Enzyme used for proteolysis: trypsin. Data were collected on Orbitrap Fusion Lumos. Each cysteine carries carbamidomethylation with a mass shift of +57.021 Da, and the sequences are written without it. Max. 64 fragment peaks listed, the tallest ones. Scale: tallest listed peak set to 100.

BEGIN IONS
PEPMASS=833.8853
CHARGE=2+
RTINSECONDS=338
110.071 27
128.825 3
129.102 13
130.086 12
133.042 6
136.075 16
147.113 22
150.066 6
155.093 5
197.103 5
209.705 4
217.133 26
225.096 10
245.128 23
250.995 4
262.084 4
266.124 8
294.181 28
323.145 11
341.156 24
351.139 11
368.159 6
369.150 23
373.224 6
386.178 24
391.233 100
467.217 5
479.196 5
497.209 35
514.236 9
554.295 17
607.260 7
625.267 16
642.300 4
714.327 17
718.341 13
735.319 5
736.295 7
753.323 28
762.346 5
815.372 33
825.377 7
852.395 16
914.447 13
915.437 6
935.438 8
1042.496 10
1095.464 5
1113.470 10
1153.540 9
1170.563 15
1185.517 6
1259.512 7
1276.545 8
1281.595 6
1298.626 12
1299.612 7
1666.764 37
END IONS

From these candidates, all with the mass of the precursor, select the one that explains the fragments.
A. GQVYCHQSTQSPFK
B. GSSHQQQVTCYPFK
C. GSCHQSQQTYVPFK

B
The matched b and y ions number 4 for A, 18 for B and 4 for C.

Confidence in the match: 0.99
Annotated peaks:
| m/z | ion |
|---|---|
| 147.113 | y1 |
| 294.181 | y2 |
| 391.233 | y3 |
| 554.295 | y4 |
| 714.327 | y5 |
| 815.372 | y6 |
| 914.447 | y7 |
| 1042.496 | y8 |
| 1170.563 | y9 |
| 1298.626 | y10 |
| 718.341 | y11++ |
| 369.150 | b4 |
| 497.209 | b5 |
| 625.267 | b6 |
| 753.323 | b7 |
| 852.395 | b8 |
| 1113.470 | b10 |
| 1276.545 | b11 |
| 129.102 | y1-H2O |
| 130.086 | y1-NH3 |
| 373.224 | y3-H2O |
| 1153.540 | y9-NH3 |
| 1281.595 | y10-NH3 |
| 351.139 | b4-H2O |
| 479.196 | b5-H2O |
| 607.260 | b6-H2O |
| 735.319 | b7-H2O |
| 736.295 | b7-NH3 |
| 368.159 | b7-H2O++ |
| 935.438 | b9-H2O |
| 1095.464 | b10-H2O |
| 1259.512 | b11-NH3 |
| 341.156 | a4 |
| 825.377 | parent-NH3++ |
| 1666.764 | parent |
| 197.103 | int. SH-CO |
| 217.133 | int. PF-CO |
| 225.096 | int. SH |
| 245.128 | int. PF |
| 262.084 | int. TC |
| 266.124 | int. HQ |
| 110.071 | imm H |
| 133.042 | imm C(cam) |
| 136.075 | imm Y |